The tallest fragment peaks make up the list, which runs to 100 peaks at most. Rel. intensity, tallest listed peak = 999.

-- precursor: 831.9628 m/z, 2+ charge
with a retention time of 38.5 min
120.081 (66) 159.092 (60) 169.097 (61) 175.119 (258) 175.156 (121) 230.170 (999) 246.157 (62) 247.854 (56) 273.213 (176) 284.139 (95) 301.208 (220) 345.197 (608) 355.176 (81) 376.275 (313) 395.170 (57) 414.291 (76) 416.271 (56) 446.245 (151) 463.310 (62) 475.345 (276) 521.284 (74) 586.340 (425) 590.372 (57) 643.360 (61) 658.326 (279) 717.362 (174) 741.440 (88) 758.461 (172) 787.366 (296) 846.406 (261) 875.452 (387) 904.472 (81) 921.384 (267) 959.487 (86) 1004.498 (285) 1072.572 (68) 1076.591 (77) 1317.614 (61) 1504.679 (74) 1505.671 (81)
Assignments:
ion	m/z
whole tag	230.170
b1	345.197
y1	376.275
a2	416.271
y2	463.310
b5	717.362
b6	846.406
b7	959.487
b8	1072.572
Sequences that fit:
  (+229.16)-DVSADELLQSK(+229.16) (0.99)
Bonds covered: 7 of 10
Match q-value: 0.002
Protein: Epiplakin isoform X1 (eppk1, A0AC58HX54)
Protein's organism: Danio rerio
Order not shown by the fragments: V2-D5

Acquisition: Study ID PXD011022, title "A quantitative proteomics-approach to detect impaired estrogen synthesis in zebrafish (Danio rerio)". The analysed material came from Danio rerio. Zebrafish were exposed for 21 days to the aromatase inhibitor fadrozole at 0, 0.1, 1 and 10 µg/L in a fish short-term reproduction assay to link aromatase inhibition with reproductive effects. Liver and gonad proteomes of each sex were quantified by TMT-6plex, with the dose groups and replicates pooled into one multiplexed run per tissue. Recorded for this sample: material: testis; time: 21 days exposure. Protein digestion was performed with trypsin. Instrument: Q Exactive.